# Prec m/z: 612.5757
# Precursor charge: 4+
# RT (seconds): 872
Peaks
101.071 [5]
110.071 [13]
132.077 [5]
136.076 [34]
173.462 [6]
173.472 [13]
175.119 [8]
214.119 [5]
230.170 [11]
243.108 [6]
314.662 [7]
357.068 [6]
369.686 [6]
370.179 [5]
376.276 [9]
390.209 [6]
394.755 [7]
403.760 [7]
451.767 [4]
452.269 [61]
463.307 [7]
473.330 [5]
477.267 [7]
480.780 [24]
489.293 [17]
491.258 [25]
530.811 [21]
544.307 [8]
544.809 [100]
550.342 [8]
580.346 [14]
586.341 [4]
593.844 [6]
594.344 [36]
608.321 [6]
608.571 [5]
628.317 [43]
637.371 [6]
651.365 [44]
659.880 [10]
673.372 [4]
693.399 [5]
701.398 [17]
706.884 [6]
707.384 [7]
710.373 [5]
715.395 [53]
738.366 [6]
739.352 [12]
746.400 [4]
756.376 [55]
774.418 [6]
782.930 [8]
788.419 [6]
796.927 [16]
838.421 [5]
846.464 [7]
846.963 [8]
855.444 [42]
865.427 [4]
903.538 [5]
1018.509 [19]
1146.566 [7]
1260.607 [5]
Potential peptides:
1. [TMT6plex]-GK[TMT6plex]GSN[Deamidated]GQVNQYVQHTQSR (confidence 98%)
Mods: a TMT 6/10/11-plex tag on the N-terminus, a TMT 6/10/11-plex tag on K2 and deamidation on N5 | Elemental formula: C97[13C]8H169N31[15N]2O34 | Calculated mass: 2446.2719 Da | Precursor mass error: +0.7 ppm | Explained intensity: 77% | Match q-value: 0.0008 | Protein: LisH domain-containing protein (CTHT_0047260, G0S9V0) | Stretches of unproven order: G1-S4, Q16-S17
Explained peaks:
m/z 175.12: y1
m/z 390.21: y3
m/z 491.26: y4
m/z 628.32: y5
m/z 314.66: y5 2+
m/z 756.38: y6
m/z 855.44: y7
m/z 1018.51: y8
m/z 1146.57: y9
m/z 1260.61: y10
m/z 394.76: b4 2+
m/z 903.54: b5
m/z 452.27: b5 2+
m/z 480.78: b6 2+
m/z 544.81: b7 2+
m/z 594.34: b8 2+
m/z 651.37: b9 2+
m/z 715.40: b10 2+
m/z 796.93: b11 2+
m/z 846.46: b12 2+
m/z 738.37: y6-H2O
m/z 739.35: y6-NH3
m/z 369.69: y6-H2O 2+
m/z 370.18: y6-NH3 2+
m/z 838.42: y7-NH3
m/z 706.88: b10-NH3 2+
m/z 788.42: b11-NH3 2+
m/z 608.32: parent-NH3 4+
m/z 214.12: internal VN
m/z 243.11: internal NQ
m/z 101.07: Q immonium
m/z 110.07: H immonium
m/z 136.08: Y immonium
m/z 230.17: whole tag
m/z 608.57: parent-NH3 4+ 13C
m/z 707.38: b10-NH3 2+ 13C
m/z 846.96: b12 2+ 13C

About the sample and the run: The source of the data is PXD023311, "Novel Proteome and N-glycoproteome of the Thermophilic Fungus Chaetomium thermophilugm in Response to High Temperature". Species: Thermochaetoides thermophila. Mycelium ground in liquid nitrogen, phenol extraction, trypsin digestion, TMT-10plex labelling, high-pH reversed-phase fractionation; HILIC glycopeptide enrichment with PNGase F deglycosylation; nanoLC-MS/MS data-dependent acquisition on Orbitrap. Conditions of this sample: strain: CGMCC 3.17990; material: mycelium; medium: CCM medium; time: 3 days growth; temperature: 30, 50 and 55 °C mixed in one TMT set; fraction: 2. The proteins underwent trypsin digestion. Instrument and fragmentation method: Q Exactive Plus, HCD.